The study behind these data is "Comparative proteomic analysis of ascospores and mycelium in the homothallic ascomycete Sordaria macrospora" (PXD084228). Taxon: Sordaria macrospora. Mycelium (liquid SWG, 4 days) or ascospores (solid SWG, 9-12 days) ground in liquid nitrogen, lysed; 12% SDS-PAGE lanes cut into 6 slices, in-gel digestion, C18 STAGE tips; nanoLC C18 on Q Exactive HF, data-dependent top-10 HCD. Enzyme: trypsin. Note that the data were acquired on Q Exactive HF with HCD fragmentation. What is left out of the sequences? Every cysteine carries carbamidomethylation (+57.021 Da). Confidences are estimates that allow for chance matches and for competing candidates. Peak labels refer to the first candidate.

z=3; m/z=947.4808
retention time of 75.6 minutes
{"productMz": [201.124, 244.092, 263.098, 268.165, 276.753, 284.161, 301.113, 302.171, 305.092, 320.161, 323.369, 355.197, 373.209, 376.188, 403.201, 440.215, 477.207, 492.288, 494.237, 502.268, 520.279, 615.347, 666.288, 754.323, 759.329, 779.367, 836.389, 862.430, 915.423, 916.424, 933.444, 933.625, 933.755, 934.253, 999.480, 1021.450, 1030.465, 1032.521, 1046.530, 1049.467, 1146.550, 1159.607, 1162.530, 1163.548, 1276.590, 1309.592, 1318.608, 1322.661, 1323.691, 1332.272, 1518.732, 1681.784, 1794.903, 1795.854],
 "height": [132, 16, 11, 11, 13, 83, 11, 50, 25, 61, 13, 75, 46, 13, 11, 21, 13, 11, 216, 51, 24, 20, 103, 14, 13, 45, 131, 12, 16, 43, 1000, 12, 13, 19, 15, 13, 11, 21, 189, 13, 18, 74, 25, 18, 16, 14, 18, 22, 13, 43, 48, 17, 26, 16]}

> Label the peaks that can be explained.
494.237 (y4), 666.288 (y6), 779.367 (y7), 836.389 (y8), 933.444 (y9), 1046.530 (y10), 1159.607 (y11), 1322.661 (y12), 201.124 (b2), 302.171 (b3), 373.209 (b4), 520.279 (b5), 1276.590 (b12), 1518.732 (b14), 1681.784 (b15), 1794.903 (b16), 477.207 (y4-NH3), 915.423 (y9-H2O), 284.161 (b3-H2O), 355.197 (b4-H2O), 502.268 (b5-H2O), 615.347 (b6-H2O), 916.424 (b9-NH3), 244.092 (DQ internal), 268.165 (IPG internal), 301.113 (DQG internal), 320.161 (TAF internal), 376.188 (FID internal), 440.215 (PGLGD internal)

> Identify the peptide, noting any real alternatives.
TVTAFIDQGLDDKNYIIPGLGDFGDR (99%)